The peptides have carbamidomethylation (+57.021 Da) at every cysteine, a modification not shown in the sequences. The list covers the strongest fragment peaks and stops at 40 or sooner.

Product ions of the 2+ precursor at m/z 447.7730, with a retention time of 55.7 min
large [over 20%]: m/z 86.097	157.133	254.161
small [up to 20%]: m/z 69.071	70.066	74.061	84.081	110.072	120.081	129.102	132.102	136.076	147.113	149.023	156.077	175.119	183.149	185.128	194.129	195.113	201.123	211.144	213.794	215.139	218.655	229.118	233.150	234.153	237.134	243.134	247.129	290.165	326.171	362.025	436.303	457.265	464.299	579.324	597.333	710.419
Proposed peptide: IAPRPLDL
Confidence: about even, 50%
Next best: none found
Measured neutral mass: 893.531 Da
Peak identities:
86.097 → imm(L/I)
157.133 → a2
254.161 → int. PR
70.066 → imm(P)
710.419 → y6
579.324 → int. PRPLD
132.102 → y1
185.128 → b2
183.149 → int. PL-CO
211.144 → int. PL
326.171 → int. PLD
464.299 → int. PRPL
247.129 → y2
457.265 → y4
229.118 → y2-H2O

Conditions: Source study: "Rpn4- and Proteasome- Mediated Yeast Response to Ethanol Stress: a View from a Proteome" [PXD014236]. The origin of the sample is Saccharomyces cerevisiae. The sample: medium: YPD. Proteins were subjected to digestion with trypsin. MS used: Q Exactive HF.